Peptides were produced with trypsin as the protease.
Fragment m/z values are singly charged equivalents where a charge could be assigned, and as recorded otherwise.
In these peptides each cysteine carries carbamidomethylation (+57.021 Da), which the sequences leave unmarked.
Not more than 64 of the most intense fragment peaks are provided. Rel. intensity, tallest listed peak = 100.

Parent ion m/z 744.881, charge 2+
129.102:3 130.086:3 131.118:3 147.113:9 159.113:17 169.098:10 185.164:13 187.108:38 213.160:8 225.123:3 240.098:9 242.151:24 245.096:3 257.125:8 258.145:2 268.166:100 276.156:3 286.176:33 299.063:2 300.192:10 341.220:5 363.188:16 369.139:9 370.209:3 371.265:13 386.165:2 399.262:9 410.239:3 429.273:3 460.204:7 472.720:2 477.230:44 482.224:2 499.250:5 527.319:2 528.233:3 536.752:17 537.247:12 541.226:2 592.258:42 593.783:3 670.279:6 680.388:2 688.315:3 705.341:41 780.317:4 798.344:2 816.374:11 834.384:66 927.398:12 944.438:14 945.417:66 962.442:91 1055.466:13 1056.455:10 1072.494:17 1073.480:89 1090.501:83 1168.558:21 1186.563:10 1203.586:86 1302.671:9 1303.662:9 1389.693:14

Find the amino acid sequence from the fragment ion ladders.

Converting the precursor at m/z 744.881 (2+) to neutral mass gives 1487.747 Da.

y series, C-terminal residue first, counted from water plus a proton (19.018):
y1 147.113: +128.095 = K
y2 276.156: +129.043 = E
y3 363.188: +87.032 = S
y4 477.230: +114.042 = N
y5 592.258: +115.028 = D
y6 705.341: +113.083 = L/I
y7 834.384: +129.043 = E
y8 962.442: +128.058 = Q
y9 1090.501: +128.059 = Q
y10 1203.586: +113.085 = L/I
y12 1389.693: +186.107 = possibly S + V
Remaining mass between the last y ion and MH+: 99.06 = V

The b series is read from the N-terminus and starts from a proton (1.007):
b2 187.108: +186.101 = possibly S + V
b3 286.176: +99.068 = V
b4 399.262: +113.086 = L/I
b5 527.319: +128.057 = Q

The complement of y 1389.693 lies 87.04 from b 187.108: S

Matched to VSVLQQELDNSEK, 1487.747 Da calc. The steps do not tell L from I, so the letters chosen there are not shown by the ladders.

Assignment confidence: very high, 99%
Peak annotations:
129.10,y(1)-H2O+
130.09,y(1)-NH3+
147.11,y(1)+
159.11,a(2)+
169.10,b(2)-H2O+
185.16,internal-VL-CO
187.11,b(2)+
213.16,internal-VL
242.15,internal-LQ
257.13,internal-QQ
258.15,y(2)-H2O+
268.17,b(3)-H2O+
276.16,y(2)+
286.18,b(3)+
300.19,internal-SVL
341.22,internal-VLQ
363.19,y(3)+
370.21,internal-LQQ
371.27,a(4)+
386.17,internal-QQE
399.26,b(4)+
460.20,y(4)-NH3+
472.72,y(8)-H2O++
477.23,y(4)+
499.25,internal-LQQE
527.32,b(5)+
536.75,y(9)-H2O++
592.26,y(5)+
593.78,y(10)-NH3++
688.32,y(6)-NH3+
705.34,y(6)+
816.37,y(7)-H2O+
834.38,y(7)+
944.44,y(8)-H2O+
945.42,y(8)-NH3+
962.44,y(8)+
1072.49,y(9)-H2O+
1073.48,y(9)-NH3+
1090.50,y(9)+
1186.56,y(10)-NH3+
1203.59,y(10)+
1389.69,y(12)+